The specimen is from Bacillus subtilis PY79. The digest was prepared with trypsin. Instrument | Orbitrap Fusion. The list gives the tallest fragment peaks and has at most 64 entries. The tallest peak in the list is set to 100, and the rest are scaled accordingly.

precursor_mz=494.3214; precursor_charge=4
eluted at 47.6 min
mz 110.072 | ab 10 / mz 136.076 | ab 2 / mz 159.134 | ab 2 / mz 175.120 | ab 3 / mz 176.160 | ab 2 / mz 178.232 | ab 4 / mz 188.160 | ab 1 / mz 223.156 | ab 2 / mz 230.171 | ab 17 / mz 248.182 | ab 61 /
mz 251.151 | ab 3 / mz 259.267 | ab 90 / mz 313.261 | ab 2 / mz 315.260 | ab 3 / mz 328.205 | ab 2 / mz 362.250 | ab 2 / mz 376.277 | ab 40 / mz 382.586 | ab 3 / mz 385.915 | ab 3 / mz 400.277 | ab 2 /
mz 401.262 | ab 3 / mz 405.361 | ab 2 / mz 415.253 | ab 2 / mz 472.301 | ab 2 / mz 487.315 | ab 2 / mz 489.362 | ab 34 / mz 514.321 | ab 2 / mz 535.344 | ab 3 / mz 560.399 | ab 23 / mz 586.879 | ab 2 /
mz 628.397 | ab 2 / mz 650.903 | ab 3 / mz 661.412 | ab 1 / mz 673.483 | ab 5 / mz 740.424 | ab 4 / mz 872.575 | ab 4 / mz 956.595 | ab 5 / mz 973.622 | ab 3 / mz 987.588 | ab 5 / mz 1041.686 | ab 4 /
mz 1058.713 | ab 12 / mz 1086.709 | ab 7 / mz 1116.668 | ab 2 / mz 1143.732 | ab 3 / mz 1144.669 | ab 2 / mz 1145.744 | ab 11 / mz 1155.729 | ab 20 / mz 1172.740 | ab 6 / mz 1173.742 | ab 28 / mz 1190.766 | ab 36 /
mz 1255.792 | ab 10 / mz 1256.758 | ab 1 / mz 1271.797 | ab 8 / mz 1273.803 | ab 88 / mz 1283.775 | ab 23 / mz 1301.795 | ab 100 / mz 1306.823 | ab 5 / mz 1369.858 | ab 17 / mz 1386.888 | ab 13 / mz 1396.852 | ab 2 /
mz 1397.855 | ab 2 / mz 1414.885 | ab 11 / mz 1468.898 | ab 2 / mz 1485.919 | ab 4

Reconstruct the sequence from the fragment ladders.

The uncharged mass of the precursor at m/z 494.3214 (4+) is 1973.256 Da.

For the y series, read from the C-terminus and start from water plus a proton (19.018):
y1 376.277: +357.259 = K(+229.16)
y2 489.362: +113.085 = L/I
y3 560.399: +71.037 = A
y4 673.483: +113.084 = L/I
Step from the last y ion to MH+: 1300.78 = a gap, not read here

b ions read from the N-terminal end; the starting point is a proton (1.007):
b? 872.575: +871.568 = a gap, not read here
b? 973.622: +101.047 = T
b? 1086.709: +113.087 = L/I
b? 1173.742: +87.033 = S
b? 1301.795: +128.053 = Q
b? 1414.885: +113.090 = L/I
b? 1485.919: +71.034 = A
What is left from the last b ion to MH+ less water: 470.33 = possibly K(+229.16) + L/I (order not shown)

That gives <871.568>TLSQLALK(+229.16); these steps do not settle the rest. Each L may be isoleucine.

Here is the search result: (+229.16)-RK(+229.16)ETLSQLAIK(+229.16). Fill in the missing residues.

871.568: (+229.16)-RK(+229.16)E, 871.565 by calculation
Calculated mass 1973.261 Da; observed 1973.256 Da.

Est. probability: 0.99
Assigned peaks: 376.277 [y1], 489.362 [y2], 560.399 [y3], 673.483 [y4], 872.575 [b3], 973.622 [b4], 487.315 [b4++], 1086.709 [b5], 1173.742 [b6], 1301.795 [b7], 1414.885 [b8], 472.301 [b8+++], 1485.919 [b9], 956.595 [b4-NH3], 535.344 [b5-NH3++], 1155.729 [b6-H2O], 1397.855 [b8-NH3], 1468.898 [b9-NH3], 1058.713 [a5], 1145.744 [a6], 1273.803 [a7], 1386.888 [a8], 230.171 [tag ion]